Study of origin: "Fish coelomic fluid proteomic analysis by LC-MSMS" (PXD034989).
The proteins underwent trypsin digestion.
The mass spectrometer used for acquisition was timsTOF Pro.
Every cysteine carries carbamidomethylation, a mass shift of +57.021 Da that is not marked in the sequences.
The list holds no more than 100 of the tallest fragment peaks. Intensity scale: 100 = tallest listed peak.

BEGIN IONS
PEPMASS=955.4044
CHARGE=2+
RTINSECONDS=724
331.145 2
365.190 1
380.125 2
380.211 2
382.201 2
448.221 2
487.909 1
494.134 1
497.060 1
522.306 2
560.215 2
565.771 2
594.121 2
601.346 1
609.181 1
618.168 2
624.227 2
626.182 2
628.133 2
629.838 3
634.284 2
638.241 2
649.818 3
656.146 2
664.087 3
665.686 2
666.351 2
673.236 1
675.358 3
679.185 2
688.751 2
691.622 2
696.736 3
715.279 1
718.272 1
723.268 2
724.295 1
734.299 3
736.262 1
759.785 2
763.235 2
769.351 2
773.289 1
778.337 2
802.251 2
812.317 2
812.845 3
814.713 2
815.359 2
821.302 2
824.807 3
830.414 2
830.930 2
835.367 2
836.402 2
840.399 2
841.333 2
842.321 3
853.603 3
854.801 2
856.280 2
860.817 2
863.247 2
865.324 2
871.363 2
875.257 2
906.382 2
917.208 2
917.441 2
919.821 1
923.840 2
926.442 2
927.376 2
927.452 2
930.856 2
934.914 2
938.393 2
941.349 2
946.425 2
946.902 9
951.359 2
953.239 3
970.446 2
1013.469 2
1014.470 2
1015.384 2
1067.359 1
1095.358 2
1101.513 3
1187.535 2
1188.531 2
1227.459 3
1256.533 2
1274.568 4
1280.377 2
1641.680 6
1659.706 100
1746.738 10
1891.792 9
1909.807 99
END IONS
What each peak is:
| m/z | ion |
|---|---|
| 560.215 | internal PQCSS |
| 723.268 | b6+ |
| 926.442 | y10+ |
| 1013.469 | y11+ |
| 1014.470 | y11+ isotope |
| 1187.535 | y13+ |
| 1188.531 | y13+ isotope |
| 1227.459 | b12-H2O+ |
| 1274.568 | y14+ |
| 1641.680 | y17-H2O+ |
| 1659.706 | y17+ |
| 1746.738 | y18+ |
| 1909.807 | precursor+ |
Candidates, best first: {"YSPQCSSSSSSSSSSSGIK": "highly likely"}
Mods: only the fixed ones | Theoretical neutral mass: 1908.8007 Da | Mass error: -3.4 ppm | Share of listed intensity explained: 57% | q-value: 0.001 | From protein: Ig-like domain-containing protein (A0A8C2EGY2)